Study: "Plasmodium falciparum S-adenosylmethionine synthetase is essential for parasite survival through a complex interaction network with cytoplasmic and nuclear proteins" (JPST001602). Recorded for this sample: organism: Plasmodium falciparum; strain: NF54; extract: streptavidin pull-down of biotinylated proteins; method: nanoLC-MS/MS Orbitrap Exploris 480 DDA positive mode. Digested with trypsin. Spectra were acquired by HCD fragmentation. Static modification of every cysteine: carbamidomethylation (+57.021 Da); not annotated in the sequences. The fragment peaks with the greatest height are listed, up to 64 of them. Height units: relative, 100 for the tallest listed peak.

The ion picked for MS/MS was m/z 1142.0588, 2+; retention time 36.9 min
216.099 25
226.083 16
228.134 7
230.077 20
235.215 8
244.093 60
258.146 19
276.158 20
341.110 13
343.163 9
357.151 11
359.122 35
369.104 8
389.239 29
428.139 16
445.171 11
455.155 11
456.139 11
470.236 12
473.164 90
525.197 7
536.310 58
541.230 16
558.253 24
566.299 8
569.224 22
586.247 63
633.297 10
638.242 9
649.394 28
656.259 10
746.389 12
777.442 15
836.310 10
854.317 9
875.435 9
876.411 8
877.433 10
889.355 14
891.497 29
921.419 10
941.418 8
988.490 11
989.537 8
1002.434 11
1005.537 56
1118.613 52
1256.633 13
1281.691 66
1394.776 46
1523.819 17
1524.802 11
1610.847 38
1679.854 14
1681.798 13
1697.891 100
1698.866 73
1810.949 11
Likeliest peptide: NEDNISSELYLNNQIFLEK (99%)
Modified residues: none
Calculated mass: 2282.1067 Da
Precursor mass error: -1.6 ppm
Share of listed intensity explained: 79%
Bond coverage: 16 of 18
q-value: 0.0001
Precursor neutral mass: 2282.103 Da
Fragment ions:
216.099 25 a2
226.083 16 b2-H2O
228.134 7 NI internal
230.077 20 DN internal
235.215 8 unknown
244.093 60 b2
258.146 19 y2-H2O
276.158 20 y2
341.110 13 b3-H2O
343.163 9 DNI internal
357.151 11 NNQ internal
359.122 35 b3
369.104 8 unknown
389.239 29 y3
428.139 16 unknown
445.171 11 a4
455.155 11 b4-H2O
456.139 11 b4-NH3
470.236 12 LNNQ internal
473.164 90 b4
525.197 7 unknown
536.310 58 y4
541.230 16 unknown
558.253 24 a5
566.299 8 unknown
569.224 22 b5-NH3
586.247 63 b5
633.297 10 unknown
638.242 9 unknown
649.394 28 y5
656.259 10 b6-NH3
746.389 12 unknown
777.442 15 y6
836.310 10 unknown
854.317 9 unknown
875.435 9 unknown
876.411 8 unknown
877.433 10 unknown
889.355 14 b8
891.497 29 y7
921.419 10 unknown
941.418 8 unknown
988.490 11 unknown
989.537 8 unknown
1002.434 11 b9
1005.537 56 y8
1118.613 52 y9
1256.633 13 unknown
1281.691 66 y10
1394.776 46 y11
1523.819 17 y12
1524.802 11 unknown
1610.847 38 y13
1679.854 14 y14-H2O
1681.798 13 unknown
1697.891 100 y14
1698.866 73 unknown
1810.949 11 y15